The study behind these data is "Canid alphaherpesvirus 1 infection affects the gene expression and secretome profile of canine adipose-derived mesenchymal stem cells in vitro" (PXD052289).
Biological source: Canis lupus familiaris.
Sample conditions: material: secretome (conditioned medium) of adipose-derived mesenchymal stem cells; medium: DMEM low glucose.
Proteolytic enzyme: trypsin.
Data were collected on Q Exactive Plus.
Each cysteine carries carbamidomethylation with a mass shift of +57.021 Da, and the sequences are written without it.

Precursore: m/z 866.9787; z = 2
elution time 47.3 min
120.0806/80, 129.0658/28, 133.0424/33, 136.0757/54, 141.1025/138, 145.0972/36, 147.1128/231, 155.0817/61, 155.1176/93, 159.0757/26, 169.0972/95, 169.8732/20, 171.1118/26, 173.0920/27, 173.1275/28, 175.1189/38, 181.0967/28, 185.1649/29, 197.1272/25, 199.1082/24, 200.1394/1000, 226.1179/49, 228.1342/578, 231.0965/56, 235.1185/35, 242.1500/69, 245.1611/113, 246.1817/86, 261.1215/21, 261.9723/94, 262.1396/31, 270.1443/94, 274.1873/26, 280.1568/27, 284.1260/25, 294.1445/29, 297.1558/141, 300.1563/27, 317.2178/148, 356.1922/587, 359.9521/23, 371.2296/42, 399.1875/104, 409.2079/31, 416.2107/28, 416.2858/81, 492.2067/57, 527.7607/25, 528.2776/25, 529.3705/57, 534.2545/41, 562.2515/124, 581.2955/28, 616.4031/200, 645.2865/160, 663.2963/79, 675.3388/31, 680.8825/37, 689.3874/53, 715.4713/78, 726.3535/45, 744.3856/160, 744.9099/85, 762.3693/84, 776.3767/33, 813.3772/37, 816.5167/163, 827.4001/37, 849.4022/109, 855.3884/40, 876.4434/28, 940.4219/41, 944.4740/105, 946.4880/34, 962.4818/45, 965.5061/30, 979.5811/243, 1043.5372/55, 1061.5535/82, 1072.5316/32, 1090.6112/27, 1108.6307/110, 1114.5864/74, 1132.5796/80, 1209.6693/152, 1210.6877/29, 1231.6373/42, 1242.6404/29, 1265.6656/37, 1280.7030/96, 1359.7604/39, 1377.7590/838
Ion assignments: [(136.0757, "Y immonium"), (141.1025, "int. PA-28"), (145.0972, "int. AT-28"), (147.1128, "y1"), (155.0817, "int. AT-18"), (169.0972, "int. PA"), (171.1118, "int. VA"), (173.0920, "int. AT"), (200.1394, "a2"), (226.1179, "int. QP"), (228.1342, "b2"), (231.0965, "int. TE"), (242.1500, "int. LQ"), (246.1817, "y2"), (270.1443, "int. PAT"), (297.1558, "int. QPA"), (317.2178, "y3"), (356.1922, "b3"), (371.2296, "int. SLVA"), (399.1875, "int. PATE"), (416.2858, "y4"), (529.3705, "y5"), (562.2515, "int. PATEY"), (616.4031, "y6"), (663.2963, "int. PATEYT"), (689.3874, "y13^2"), (715.4713, "y7"), (816.5167, "y8"), (979.5811, "y9"), (1090.6112, "y10-18"), (1108.6307, "y10"), (1209.6693, "y11"), (1280.7030, "y12"), (1359.7604, "y13-18"), (1377.7590, "y13")]
Sequence: NLQPATEYTVSLVAVK, secure, 99%
Molecular formula: C78H129N19O25; Precursor mass error: +1.2 ppm; Cleavages seen: 14 of 15; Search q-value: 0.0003; Measured neutral mass: 1731.943 Da; Stretches of unproven order: N1-L2